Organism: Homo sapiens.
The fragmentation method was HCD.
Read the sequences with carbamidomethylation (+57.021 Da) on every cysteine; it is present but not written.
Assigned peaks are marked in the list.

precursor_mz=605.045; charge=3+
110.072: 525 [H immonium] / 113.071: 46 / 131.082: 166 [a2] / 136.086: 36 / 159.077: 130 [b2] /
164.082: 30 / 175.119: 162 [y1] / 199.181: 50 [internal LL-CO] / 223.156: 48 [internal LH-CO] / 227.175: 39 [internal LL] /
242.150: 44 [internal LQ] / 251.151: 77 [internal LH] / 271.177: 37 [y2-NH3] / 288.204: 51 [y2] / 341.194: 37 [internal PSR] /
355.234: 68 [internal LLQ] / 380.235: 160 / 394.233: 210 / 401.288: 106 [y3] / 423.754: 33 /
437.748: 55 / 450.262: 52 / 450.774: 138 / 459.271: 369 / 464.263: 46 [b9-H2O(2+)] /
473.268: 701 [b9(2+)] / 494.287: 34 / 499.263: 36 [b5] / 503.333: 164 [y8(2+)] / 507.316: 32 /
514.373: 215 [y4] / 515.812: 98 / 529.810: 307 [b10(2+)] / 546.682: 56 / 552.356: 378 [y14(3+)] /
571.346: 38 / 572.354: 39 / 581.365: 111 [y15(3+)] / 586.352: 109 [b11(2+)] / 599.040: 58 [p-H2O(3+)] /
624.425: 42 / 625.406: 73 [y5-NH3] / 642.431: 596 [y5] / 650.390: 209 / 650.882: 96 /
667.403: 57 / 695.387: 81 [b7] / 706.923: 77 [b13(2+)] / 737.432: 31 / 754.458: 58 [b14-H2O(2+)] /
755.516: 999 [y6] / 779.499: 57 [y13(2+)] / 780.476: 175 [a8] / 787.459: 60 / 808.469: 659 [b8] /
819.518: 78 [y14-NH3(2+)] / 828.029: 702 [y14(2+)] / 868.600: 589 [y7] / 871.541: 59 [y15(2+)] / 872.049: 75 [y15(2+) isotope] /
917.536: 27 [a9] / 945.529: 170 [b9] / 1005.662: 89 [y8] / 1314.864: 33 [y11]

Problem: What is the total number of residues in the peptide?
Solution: Peptide length = 16 residues.

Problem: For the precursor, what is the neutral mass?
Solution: Subtract 1.00728 from the m/z and multiply the result by 3: 1812.113 Da.

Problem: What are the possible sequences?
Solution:
1. ASPSRPVLHLLQLLLR (0.99)